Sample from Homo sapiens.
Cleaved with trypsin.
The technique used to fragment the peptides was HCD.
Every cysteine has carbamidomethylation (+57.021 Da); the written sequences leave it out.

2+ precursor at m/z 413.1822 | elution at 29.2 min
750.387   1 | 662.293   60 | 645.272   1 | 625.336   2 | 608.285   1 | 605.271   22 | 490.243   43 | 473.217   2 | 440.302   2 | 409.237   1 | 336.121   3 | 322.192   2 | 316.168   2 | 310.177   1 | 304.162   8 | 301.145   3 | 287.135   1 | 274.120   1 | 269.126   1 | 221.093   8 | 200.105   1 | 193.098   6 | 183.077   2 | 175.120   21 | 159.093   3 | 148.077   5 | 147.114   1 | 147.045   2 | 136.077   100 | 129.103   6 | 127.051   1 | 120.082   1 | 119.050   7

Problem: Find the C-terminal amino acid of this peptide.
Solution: The residue is arginine (R).

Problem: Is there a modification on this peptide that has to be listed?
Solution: No modification to report.

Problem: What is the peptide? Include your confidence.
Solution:
* YGDWER - 0.99

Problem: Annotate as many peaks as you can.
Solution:
- 136.077: imm Y
- 159.093: imm W
- 175.120: y1+
- 193.098: a2+
- 221.093: b2+
- 287.135: y2-NH3+
- 304.162: y2+
- 336.121: b3+
- 473.217: y3-NH3+
- 490.243: y3+
- 605.271: y4+
- 645.272: y5-NH3+
- 662.293: y5+

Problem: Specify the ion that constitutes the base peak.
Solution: m/z 136.077 is assigned as imm Y, that is, the immonium ion of tyrosine.

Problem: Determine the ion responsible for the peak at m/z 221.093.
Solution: Peak at m/z 221.093, assigned b2+: the first 2 residues (YG), charge 1+.

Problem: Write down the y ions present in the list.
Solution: y1, y2, y3, y4 and y5.

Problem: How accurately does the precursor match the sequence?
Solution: The mass error is +5.5 ppm, as the calculated m/z is 413.1799.